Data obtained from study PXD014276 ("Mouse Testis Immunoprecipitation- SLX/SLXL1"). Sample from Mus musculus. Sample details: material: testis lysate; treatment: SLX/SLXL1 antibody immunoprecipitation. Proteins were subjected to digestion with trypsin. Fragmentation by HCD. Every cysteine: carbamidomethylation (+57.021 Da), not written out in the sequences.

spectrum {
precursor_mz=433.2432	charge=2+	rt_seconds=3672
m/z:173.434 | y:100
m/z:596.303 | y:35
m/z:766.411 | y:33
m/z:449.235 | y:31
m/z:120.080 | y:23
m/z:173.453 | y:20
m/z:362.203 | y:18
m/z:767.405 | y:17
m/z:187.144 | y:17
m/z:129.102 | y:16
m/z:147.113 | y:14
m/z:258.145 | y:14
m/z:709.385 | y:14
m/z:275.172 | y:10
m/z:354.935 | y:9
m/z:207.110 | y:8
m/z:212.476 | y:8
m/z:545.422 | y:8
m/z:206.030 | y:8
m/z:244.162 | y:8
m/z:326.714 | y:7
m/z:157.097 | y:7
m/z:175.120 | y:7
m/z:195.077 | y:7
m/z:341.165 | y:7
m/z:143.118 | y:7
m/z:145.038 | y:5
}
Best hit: VGLFSSQK 0.99
Modifications: none | Elemental formula: C39H64N10O12 | Calculated mass: 864.4705 Da | Intensity explained: 47% | Organism: Mus musculus | Observed mass: 864.472 Da
Annotated peaks: 147.113 y1 | 275.172 y2 | 362.203 y3 | 449.235 y4 | 596.303 y5 | 709.385 y6 | 766.411 y7 | 157.097 b2 | 258.145 y2-NH3 | 129.102 a2 | 120.080 immonium F